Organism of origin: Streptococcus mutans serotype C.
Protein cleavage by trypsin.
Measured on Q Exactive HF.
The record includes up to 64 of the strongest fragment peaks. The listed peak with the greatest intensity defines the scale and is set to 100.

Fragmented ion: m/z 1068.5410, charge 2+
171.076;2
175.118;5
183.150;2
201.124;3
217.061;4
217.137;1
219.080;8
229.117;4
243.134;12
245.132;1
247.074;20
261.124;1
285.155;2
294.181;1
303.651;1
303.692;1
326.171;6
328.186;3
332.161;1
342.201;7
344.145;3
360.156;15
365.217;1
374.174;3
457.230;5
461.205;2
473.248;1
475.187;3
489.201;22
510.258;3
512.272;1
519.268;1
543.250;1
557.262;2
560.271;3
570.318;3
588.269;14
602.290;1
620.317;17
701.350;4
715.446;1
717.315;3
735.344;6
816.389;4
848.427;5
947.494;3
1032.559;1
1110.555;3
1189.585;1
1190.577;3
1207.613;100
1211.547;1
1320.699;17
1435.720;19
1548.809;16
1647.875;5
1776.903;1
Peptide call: DMLEVLDIPYVIDTNMVR [99%]
Molecular formula: C94H154N22O30S2
Calculated mass: 2135.0643 Da
Mass error: +1.5 ppm
From protein: Histidine--tRNA ligase (hisS, Q8CWW2)
Position in protein: 242-259
Species: Streptococcus mutans
Neutral mass: 2135.067 Da
Annotated peaks: 1207.613 y10 | 489.201 b4 | 247.074 b2 | 1435.720 y12 | 620.317 y5 | 1320.699 y11 | 1548.809 y13 | 360.156 b3 | 588.269 b5 | 243.134 internal-LE | 219.080 a2 | 342.201 internal-LEV | 735.344 y6 | 326.171 internal-DIP | 457.230 internal-EVLD | 1647.875 y14 | 175.118 y1 | 848.427 y7 | 816.389 b7 | 229.117 internal-EV | 701.350 b6 | 1190.577 y10-NH3 | 947.494 y8 | 328.186 internal-VLD | 1110.555 y9 | 374.174 internal-MLE | 560.271 a5 | 201.124 internal-EV-CO | 461.205 a4 | 217.137 internal-ML-CO | 1776.903 y15 | 1189.585 b10 | 332.161 a3 | 245.132 internal-ML | 261.124 internal-PY | 519.268 y4